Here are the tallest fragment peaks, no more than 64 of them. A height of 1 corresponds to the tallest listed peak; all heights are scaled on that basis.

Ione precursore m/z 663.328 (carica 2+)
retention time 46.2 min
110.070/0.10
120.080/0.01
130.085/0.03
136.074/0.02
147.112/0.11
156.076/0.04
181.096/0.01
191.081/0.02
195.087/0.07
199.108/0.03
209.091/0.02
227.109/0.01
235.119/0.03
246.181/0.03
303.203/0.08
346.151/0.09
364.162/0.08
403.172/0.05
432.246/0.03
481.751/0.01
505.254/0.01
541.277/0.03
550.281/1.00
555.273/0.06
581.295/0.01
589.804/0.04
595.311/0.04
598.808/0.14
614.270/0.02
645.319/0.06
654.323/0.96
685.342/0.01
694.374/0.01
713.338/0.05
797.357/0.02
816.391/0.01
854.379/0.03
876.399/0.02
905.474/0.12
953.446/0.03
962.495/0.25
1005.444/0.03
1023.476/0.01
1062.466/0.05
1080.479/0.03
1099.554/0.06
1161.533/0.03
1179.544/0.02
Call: EPHGPNVYEGVK
Certainty: 0.99
Other contenders: none
Molecular formula: C59H88N16O19
Interpreted peaks:
immonium H 110.070
y1-NH3 130.085
immonium Y 136.074
y1 147.112
int HG 195.087
a2 199.108
b2-H2O 209.091
int PH 235.119
y2 246.181
y3 303.203
b3-H2O 346.151
b3 364.162
b4-H2O 403.172
y4 432.246
y9²⁺ 481.751
y10-H2O²⁺ 541.277
y10²⁺ 550.281
y11-H2O²⁺ 589.804
y5 595.311
y11²⁺ 598.808
b6-H2O 614.270
p-H2O²⁺ 654.323
y6 694.374
b7-H2O 713.338
b8-H2O 876.399
y8 905.474
y9 962.495
b9-H2O 1005.444
b10-H2O 1062.466
b10 1080.479
y10 1099.554
b11-H2O 1161.533
b11 1179.544

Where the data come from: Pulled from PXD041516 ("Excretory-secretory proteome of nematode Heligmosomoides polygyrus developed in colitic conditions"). The analysed material came from Heligmosomoides polygyrus bakeri. The sample: material: excretory-secretory products; time: L4 stage (6 days post infection). Protein cleavage by trypsin. The instrument in this experiment was LTQ Orbitrap Elite.